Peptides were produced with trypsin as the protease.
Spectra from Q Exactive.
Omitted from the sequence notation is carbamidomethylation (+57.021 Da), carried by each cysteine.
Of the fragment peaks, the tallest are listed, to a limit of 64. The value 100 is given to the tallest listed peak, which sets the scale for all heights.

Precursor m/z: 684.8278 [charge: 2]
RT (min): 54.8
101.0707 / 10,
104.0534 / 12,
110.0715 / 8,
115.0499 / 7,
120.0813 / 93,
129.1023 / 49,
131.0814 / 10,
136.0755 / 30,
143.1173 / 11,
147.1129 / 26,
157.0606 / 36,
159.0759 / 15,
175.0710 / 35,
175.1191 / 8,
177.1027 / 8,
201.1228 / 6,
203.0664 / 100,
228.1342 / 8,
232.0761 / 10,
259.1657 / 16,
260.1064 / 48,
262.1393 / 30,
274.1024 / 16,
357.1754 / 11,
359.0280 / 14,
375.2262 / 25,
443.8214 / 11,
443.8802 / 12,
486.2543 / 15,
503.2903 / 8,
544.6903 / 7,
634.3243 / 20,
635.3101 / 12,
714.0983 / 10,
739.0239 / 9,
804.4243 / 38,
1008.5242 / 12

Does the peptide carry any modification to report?
No, there is none to report.

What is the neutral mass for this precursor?
The neutral mass is 1367.641 Da, from (m/z − 1.00728) × 2.

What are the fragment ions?
147.1129 = y1 +K, 262.1393 = y2 +D, 375.2262 = y3 +I, 503.2903 = y4 +Q, 634.3243 = y5 +M, 804.4243 = y7 +GI, 1008.5242 = y9 +GF, 203.0664 = b2 +SD, 274.1024 = b3 +A, 129.1023 = y1-18, 486.2543 = y4-17, 175.0710 = a2, 131.0814 = int(AS-28), 159.0759 = int(AS), 260.1064 = int(MQ), 357.1754 = int(QID), 101.0707 = immonium Q, 104.0534 = immonium M, 120.0813 = immonium F

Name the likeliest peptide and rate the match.
SDASGFGIMQIDK, 0.99

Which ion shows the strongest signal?
m/z 203.0664, ion b2, the first 2 residues (SD), charge 1+.

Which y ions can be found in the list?
y1, y2, y3, y4, y5, y7 and y9.

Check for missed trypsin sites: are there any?
Missed cleavages: none.

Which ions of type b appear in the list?
b2 and b3.